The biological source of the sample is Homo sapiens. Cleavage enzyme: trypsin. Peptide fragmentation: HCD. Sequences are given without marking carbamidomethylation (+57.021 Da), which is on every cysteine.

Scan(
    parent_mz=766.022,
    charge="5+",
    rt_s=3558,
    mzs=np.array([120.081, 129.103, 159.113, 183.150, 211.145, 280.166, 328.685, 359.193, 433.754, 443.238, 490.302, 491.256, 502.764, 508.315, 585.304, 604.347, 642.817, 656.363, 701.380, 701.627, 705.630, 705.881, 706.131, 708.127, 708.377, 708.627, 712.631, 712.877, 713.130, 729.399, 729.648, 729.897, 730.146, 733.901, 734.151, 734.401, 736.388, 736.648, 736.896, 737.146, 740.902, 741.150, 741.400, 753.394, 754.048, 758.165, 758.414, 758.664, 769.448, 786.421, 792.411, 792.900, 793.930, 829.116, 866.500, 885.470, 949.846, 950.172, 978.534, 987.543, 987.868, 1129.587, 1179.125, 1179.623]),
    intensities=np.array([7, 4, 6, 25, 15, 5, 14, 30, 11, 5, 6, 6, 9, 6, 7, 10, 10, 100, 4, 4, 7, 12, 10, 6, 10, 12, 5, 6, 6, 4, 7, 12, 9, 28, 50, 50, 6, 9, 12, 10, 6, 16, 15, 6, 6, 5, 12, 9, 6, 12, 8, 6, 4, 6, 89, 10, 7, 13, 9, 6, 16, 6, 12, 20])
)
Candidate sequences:
* SVNHRYKHFDWLYERLLVKFGSAIPIPSLPDK, high, 90%
PTMs: none
Molecular formula: C181H273N47O45
Calculated mass: 3825.0519 Da
Intensity explained: 48%
Bonds covered: 10 of 31
Protein: Sorting nexin-9 (SNX9, Q9Y5X1)
Location: 282-313
Order not shown by the fragments: S1-K7, H8-F9, W11-L17, F20-I24, P27-L29, P30-K32
Assignments:
- immonium F, 120.08
- y1-H2O, 129.10
- a2, 159.11
- int(IP-CO), 183.15
- int(IP), 211.15
- y6++, 328.69
- y3, 359.19
- y8++, 433.75
- b7++, 443.24
- b8-H2O++, 502.76
- int(PIPSL), 508.32
- b9++, 585.30
- b10++, 642.82
- y6, 656.36
- b17+++, 753.39
- y7, 769.45
- b18+++, 786.42
- b19+++, 829.12
- y8, 866.50
- b7, 885.47
- b17++, 1129.59
- b18++, 1179.13
- b18++ 13C, 1179.62